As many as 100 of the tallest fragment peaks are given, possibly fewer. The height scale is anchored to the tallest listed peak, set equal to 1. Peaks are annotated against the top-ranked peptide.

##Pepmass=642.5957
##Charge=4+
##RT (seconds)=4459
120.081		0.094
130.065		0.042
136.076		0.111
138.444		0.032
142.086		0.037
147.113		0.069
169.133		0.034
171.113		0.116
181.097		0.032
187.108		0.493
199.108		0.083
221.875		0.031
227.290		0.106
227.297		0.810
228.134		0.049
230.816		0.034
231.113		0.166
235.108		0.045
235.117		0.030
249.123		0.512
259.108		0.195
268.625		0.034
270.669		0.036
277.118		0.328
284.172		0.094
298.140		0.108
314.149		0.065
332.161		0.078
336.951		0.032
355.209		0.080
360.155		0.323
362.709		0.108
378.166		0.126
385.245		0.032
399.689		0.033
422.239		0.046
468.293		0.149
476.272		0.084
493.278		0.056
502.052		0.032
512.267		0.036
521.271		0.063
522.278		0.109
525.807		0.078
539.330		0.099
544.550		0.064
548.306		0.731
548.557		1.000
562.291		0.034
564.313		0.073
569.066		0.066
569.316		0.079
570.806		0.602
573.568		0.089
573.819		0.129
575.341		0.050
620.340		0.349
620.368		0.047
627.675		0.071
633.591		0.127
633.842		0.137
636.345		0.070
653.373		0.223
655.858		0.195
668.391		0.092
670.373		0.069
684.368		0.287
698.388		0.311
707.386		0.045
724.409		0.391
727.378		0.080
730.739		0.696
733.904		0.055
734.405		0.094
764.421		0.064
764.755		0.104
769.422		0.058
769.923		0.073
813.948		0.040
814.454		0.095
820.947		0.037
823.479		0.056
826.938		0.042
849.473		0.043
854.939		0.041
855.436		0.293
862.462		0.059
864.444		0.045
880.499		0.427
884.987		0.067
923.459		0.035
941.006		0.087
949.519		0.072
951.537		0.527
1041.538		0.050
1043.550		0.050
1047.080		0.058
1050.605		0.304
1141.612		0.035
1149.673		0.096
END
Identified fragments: 147.113 [y1 +K], 284.172 [y2 +H], 355.209 [y3 +A], 468.293 [y4 +L], 539.330 [y5 +A], 653.373 [y6 +N], 724.409 [y7 +A], 362.709 [y7++], 823.479 [y8 +V], 880.499 [y9 +G], 951.537 [y10 +A], 476.272 [y10++], 1050.605 [y11 +V], 525.807 [y11++], 1149.673 [y12 +V], 575.341 [y12++], 668.391 [y13++ +K[Carboxymethyl]], 813.948 [y15++ +YQ], 849.473 [y16++ +A], 884.987 [y17++ +A], 1047.080 [y20++ +PVQ], 698.388 [y20+++], 730.739 [y21+++ +P], 548.306 [y21++++], 764.421 [y22+++ +T], 573.568 [y22++++], 277.118 [b2 +EF], 378.166 [b3 +T], 636.345 [y6-NH3], 707.386 [y7-NH3], 259.108 [b2-H2O], 360.155 [b3-H2O], 923.459 [b9-H2O], 1041.538 [b20-H2O++], 249.123 [a2], 171.113 [int(VA)], 181.097 [int(TP-H2O)], 199.108 [int(TP)], 228.134 [int(VQ)], 235.108 [int(AY)], 385.245 [int(K[Carboxymethyl]VV)], 422.239 [int(PPVQ)], 493.278 [int(PPVQA)], 564.313 [int(PPVQAA)], 120.081 [immonium F], 136.076 [immonium Y], 548.557 [y21++++ M+1], 573.819 [y22++++ M+1], 764.755 [y22+++ M+1]
ID: EFTPPVQAAYQK[Carboxymethyl]VVAGVANALAHK, probability 75%
Neutral mass: 2566.354 Da

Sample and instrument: The biological material was derived from Homo sapiens. Protease used: trypsin. Tandem mass spectra were obtained on Orbitrap Exploris 480 by means of HCD fragmentation.